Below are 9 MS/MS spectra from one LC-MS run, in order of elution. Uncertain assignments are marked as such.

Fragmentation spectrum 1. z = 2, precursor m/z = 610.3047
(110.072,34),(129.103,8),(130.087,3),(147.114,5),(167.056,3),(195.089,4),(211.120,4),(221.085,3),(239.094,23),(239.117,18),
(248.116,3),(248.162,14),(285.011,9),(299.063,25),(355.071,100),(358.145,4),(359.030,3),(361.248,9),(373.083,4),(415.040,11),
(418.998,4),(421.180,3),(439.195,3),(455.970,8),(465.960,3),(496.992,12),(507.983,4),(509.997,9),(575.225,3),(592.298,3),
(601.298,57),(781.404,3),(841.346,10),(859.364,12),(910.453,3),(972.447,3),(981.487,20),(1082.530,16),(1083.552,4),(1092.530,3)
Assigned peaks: 110.07 -> imm(H); 129.10 -> y1-H2O; 130.09 -> y1-NH3; 147.11 -> y1; 211.12 -> a2; 239.12 -> b2; 248.16 -> y2; 361.25 -> y3; 421.18 -> b4-H2O; 439.20 -> b4; 601.30 -> prec-H2O^2+; 781.40 -> y7; 841.35 -> b8-H2O; 859.36 -> b8; 910.45 -> y8; 972.45 -> b9; 981.49 -> y9; 1082.53 -> y10
Sequence: HTAEYAAN(deam)ITK (high)
Modifications: deamidation on N8 | Error: +5.6 ppm | Protein: Glutamyl aminopeptidase (ENPEP, Q07075) | Residues the ladder does not order: Y5-N8

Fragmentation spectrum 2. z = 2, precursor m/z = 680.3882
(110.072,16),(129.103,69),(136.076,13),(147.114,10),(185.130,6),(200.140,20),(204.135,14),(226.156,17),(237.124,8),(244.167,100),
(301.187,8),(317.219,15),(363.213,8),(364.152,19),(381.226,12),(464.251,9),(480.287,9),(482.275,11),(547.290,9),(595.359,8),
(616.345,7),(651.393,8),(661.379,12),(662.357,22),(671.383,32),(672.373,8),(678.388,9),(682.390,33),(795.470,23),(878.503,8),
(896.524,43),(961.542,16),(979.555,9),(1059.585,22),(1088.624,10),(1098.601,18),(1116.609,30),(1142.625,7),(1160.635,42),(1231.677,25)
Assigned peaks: 110.07 -> imm(H); 129.10 -> y1-H2O; 136.08 -> imm(Y); 147.11 -> y1; 200.14 -> b2; 226.16 -> y2-H2O; 244.17 -> y2; 301.19 -> b3; 363.21 -> y3-H2O; 381.23 -> y3; 464.25 -> b4; 482.28 -> y4; 547.29 -> b5-H2O; 595.36 -> y5; 616.35 -> y11^2+; 671.38 -> prec-H2O^2+; 678.39 -> b6; 682.39 -> y6; 795.47 -> y7; 878.50 -> b8; 896.52 -> y8; 961.54 -> b9-H2O; 979.56 -> b9; 1059.59 -> y9; 1098.60 -> b10-H2O; 1116.61 -> b10; 1142.63 -> y10-H2O; 1160.64 -> y10; 1231.68 -> y11
Sequence: KATYTISITHPK (high)
Modifications: none | Error: +4.4 ppm | Protein: Glutamyl aminopeptidase (ENPEP, Q07075) | Residues the ladder does not order: none

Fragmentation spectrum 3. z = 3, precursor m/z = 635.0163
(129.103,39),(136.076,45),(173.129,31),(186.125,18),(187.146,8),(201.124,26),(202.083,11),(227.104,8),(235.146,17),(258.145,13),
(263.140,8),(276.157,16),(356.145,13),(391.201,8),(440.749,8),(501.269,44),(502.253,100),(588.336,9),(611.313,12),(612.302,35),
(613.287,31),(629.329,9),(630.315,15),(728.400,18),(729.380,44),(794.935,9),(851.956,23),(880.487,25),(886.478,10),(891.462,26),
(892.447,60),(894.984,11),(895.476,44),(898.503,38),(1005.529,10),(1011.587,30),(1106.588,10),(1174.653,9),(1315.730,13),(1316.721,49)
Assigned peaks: 129.10 -> y1-H2O; 136.08 -> imm(Y); 173.13 -> a2; 186.13 -> GK internal; 201.12 -> b2; 202.08 -> SN internal; 227.10 -> PE internal; 235.15 -> YV-CO internal; 258.15 -> y2-H2O; 263.14 -> YV internal; 276.16 -> y2; 356.15 -> PEQ(deam) internal; 391.20 -> YVQ internal; 440.75 -> b9-H2O^2+; 502.25 -> y4; 612.30 -> y5-H2O; 613.29 -> y5-NH3; 630.32 -> y5; 729.38 -> y6; 794.94 -> y14^2+; 851.96 -> y15^2+; 880.49 -> b9-H2O; 892.45 -> y7; 895.48 -> y16^2+; 898.50 -> b9; 1005.53 -> y8; 1011.59 -> b10; 1106.59 -> y9; 1174.65 -> b11; 1316.72 -> y11
Sequence: ISNSGKPLTIYVQPEQ(deam)K (high)
Modifications: deamidation on Q16 | Error: +9.0 ppm | Protein: Glutamyl aminopeptidase (ENPEP, Q07075) | Residues the ladder does not order: S4-K6, P7-L8, P14-E15, Q16-K17

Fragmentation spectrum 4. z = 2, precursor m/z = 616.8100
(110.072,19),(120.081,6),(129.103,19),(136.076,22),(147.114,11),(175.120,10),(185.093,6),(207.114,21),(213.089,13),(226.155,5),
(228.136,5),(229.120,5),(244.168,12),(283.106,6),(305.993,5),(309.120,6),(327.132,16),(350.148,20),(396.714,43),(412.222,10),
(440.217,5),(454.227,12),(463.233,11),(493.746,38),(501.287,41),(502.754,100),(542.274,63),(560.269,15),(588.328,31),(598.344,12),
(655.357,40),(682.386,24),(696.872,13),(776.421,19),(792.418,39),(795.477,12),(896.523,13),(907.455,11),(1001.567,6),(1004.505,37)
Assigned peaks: 110.07 -> imm(H); 120.08 -> imm(F); 136.08 -> imm(Y); 175.12 -> y1; 185.09 -> N(deam)P-CO internal; 213.09 -> N(deam)P internal; 229.12 -> b2; 350.15 -> PDH internal; 396.71 -> y6^2+; 454.23 -> y7^2+; 463.23 -> PDHI internal; 493.75 -> y8-H2O^2+; 502.75 -> y8^2+; 542.27 -> y4; 560.27 -> y9^2+; 655.36 -> y5; 792.42 -> y6; 907.46 -> y7; 1004.51 -> y8
Sequence: IN(deam)PDHIGFYR (high)
Modifications: deamidation on N2 | Error: +5.6 ppm | Protein: Glutamyl aminopeptidase (ENPEP, Q07075) | Residues the ladder does not order: G7-Y9

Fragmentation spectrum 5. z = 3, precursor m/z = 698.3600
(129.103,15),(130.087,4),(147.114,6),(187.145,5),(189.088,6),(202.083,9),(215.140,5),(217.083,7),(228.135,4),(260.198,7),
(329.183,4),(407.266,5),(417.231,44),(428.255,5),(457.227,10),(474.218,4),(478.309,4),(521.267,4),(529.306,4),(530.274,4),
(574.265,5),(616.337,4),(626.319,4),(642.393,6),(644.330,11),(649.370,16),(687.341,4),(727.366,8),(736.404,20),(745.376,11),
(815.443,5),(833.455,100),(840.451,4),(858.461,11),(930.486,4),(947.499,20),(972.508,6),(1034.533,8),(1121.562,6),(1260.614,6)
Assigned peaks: 129.10 -> y1-H2O; 130.09 -> y1-NH3; 147.11 -> y1; 187.15 -> IT-CO internal; 189.09 -> a2; 202.08 -> NS internal; 215.14 -> IT internal; 217.08 -> b2; 228.14 -> LN internal; 260.20 -> y2; 329.18 -> TLN internal; 407.27 -> y3; 417.23 -> y8^2+; 428.26 -> KEGI internal; 474.22 -> b4; 478.31 -> y4; 521.27 -> b10-H2O^2+; 530.27 -> b10^2+; 574.27 -> PSGNAF internal; 616.34 -> a6; 626.32 -> b6-H2O; 644.33 -> b6; 649.37 -> y6; 727.37 -> b7-H2O; 736.40 -> y7; 745.38 -> b7; 815.44 -> y8-H2O; 833.46 -> y8; 840.45 -> b8-H2O; 858.46 -> b8; 947.50 -> y9; 972.51 -> b9; 1034.53 -> y10; 1121.56 -> y11; 1260.61 -> b12
Sequence: SEKEGITLNSSNPSGNAFLK (high)
Modifications: none | Error: +6.9 ppm | Protein: Glutamyl aminopeptidase (ENPEP, Q07075) | Residues the ladder does not order: S1-E2, K3-E4, G5-I6, G15-N16

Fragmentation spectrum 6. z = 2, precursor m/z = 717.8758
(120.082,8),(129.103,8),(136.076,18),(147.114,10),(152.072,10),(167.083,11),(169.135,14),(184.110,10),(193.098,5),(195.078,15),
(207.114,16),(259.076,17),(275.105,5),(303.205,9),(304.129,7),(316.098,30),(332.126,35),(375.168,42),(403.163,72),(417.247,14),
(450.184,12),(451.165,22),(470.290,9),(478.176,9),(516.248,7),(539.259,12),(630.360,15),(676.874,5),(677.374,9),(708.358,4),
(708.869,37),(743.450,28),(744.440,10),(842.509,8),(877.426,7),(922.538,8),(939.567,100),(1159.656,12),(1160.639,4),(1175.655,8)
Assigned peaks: 129.10 -> y1-H2O; 136.08 -> imm(Y); 147.11 -> y1; 259.08 -> b2-NH3; 303.21 -> y3; 316.10 -> b3-NH3; 417.25 -> y4; 470.29 -> y9^2+; 478.18 -> b4-H2O; 630.36 -> y6; 708.87 -> prec-H2O^2+; 743.45 -> y7; 842.51 -> y8; 922.54 -> y9-NH3; 939.57 -> y9; 1159.66 -> y11
Sequence: QM(ox)GYPVLNVNGVK (high)
Modifications: oxidation on M2 | Error: +2.3 ppm | Protein: Glutamyl aminopeptidase (ENPEP, Q07075) | Residues the ladder does not order: Q1-M2, G3-Y4, N8-V9, G11-V12

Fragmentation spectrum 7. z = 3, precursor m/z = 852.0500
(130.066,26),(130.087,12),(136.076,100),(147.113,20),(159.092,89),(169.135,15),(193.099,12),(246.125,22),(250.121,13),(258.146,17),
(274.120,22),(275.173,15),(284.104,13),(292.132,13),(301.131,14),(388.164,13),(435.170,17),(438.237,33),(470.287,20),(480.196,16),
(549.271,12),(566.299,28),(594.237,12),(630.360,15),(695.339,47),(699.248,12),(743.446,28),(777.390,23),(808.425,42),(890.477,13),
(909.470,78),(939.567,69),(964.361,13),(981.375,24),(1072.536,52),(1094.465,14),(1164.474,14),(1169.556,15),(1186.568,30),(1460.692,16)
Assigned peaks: 130.09 -> y1-NH3; 136.08 -> imm(Y); 147.11 -> y1; 159.09 -> imm(W); 193.10 -> a2; 246.13 -> SW-CO internal; 258.15 -> y2-NH3; 274.12 -> SW internal; 275.17 -> y2; 292.13 -> QY internal; 438.24 -> y3; 480.20 -> b4; 549.27 -> y4-NH3; 566.30 -> y4; 594.24 -> b5; 695.34 -> y5; 808.43 -> y6; 909.47 -> y7; 964.36 -> b9-NH3; 981.38 -> b9; 1072.54 -> y8; 1094.47 -> b10; 1164.47 -> b11-NH3; 1169.56 -> y9-H2O; 1460.69 -> y11
Sequence: YGMQNSGNEISWN(deam)YTLEQYQK (medium); or YGMQNSGN(deam)EISWNYTLEQYQK (very low); or YGMQNSGNEISWNYTLEQYQK via the M+1 peak (very low)
Protein: Glutamyl aminopeptidase (ENPEP, Q07075)

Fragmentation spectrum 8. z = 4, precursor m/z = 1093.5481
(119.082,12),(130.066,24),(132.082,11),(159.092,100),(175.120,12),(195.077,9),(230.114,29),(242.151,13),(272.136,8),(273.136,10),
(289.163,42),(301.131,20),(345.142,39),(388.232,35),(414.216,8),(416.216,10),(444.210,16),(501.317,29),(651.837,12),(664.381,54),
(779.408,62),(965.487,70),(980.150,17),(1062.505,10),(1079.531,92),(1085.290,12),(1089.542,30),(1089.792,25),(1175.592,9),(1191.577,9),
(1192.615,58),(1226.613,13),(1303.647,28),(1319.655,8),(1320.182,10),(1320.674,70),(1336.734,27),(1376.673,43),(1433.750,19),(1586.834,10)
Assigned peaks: 159.09 -> imm(W); 175.12 -> y1; 230.11 -> b2; 242.15 -> IQ internal; 272.14 -> y2-NH3; 273.14 -> WN-CO internal; 289.16 -> y2; 301.13 -> WN internal; 345.14 -> b3; 388.23 -> y3; 414.22 -> NWI internal; 416.22 -> a4; 444.21 -> b4; 501.32 -> y4; 651.84 -> y10-H2O^2+; 664.38 -> y5; 779.41 -> y6; 965.49 -> y7; 980.15 -> b24^3+; 1062.51 -> y8-NH3; 1079.53 -> y8; 1175.59 -> y9-NH3; 1192.62 -> y9; 1226.61 -> b21^2+; 1303.65 -> y10-NH3; 1319.66 -> b22^2+; 1320.67 -> y10; 1336.73 -> b11; 1376.67 -> b23^2+; 1433.75 -> y11; 1586.83 -> b13
Sequence: TQDVFTVIRYISYNSYGKNMAWNWIQLNWDYLVNR (high)
Modifications: none | Error: +6.0 ppm | Protein: Glutamyl aminopeptidase (ENPEP, Q07075) | Residues the ladder does not order: T1-Q2, F5-I11, S12-Y13, N14-A21

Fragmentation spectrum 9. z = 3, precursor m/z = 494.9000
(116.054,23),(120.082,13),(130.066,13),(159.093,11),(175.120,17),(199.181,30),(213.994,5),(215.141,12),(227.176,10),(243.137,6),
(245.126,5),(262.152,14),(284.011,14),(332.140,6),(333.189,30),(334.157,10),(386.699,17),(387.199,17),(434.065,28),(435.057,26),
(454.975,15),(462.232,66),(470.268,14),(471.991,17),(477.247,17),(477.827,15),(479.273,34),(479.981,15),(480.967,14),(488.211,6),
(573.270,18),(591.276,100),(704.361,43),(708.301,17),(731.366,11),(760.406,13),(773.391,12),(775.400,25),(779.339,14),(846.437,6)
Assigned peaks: 120.08 -> imm(F); 159.09 -> imm(W); 175.12 -> y1; 215.14 -> LE-CO internal; 243.14 -> LE internal; 245.13 -> y2-NH3; 262.15 -> y2; 333.19 -> y3; 334.16 -> FW internal; 462.23 -> y4; 573.27 -> y5-H2O; 591.28 -> y5; 704.36 -> y6; 708.30 -> b6; 775.40 -> y7; 779.34 -> b7; 846.44 -> y8
Sequence: TSDFWAALEEASR (fairly high)
Modifications: none | Error: -0.3 ppm | Protein: Glutamyl aminopeptidase (ENPEP, Q07075) | Residues the ladder does not order: T1-W5

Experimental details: In terms of species, the sample is from Homo sapiens. enzyme=trypsin. Frag. method: HCD.